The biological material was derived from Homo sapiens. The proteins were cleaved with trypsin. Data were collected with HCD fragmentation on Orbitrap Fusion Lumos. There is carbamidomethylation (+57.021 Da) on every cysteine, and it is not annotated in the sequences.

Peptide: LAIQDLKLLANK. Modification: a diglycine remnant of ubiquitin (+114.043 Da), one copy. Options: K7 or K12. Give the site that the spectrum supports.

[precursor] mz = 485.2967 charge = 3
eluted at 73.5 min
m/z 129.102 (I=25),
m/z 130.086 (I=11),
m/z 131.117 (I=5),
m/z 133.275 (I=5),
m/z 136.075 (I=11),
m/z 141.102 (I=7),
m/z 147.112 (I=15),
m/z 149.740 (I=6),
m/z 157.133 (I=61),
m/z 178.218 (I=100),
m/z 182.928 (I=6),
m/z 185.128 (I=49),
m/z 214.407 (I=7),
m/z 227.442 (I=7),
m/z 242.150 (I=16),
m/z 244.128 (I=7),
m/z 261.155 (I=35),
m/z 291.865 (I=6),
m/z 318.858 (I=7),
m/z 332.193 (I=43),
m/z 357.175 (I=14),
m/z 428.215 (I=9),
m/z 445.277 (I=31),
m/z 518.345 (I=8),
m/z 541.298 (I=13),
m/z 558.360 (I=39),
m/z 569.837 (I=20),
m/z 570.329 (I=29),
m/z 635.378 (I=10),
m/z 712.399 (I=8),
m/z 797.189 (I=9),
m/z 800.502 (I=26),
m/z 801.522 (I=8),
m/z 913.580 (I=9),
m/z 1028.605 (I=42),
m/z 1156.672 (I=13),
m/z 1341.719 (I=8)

Judged by y3 at 332.193, y4 at 445.277 and y5 at 558.360, the fit is to K7 and not to K12. LAIQDLK[GG]LLANK, modified at K7.

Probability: 0.99
Explained peaks:
y1	147.112
y2	261.155
y3	332.193
y4	445.277
y5	558.360
y6	800.502
y7	913.580
y8	1028.605
y9	1156.672
y10(2+)	635.378
b2	185.128
b5	541.298
y1-18	129.102
y1-17	130.086
y2-17	244.128
y9-18(2+)	569.837
y9-17(2+)	570.329
a2	157.133
int IQ	242.150
int IQD	357.175
int AIQD	428.215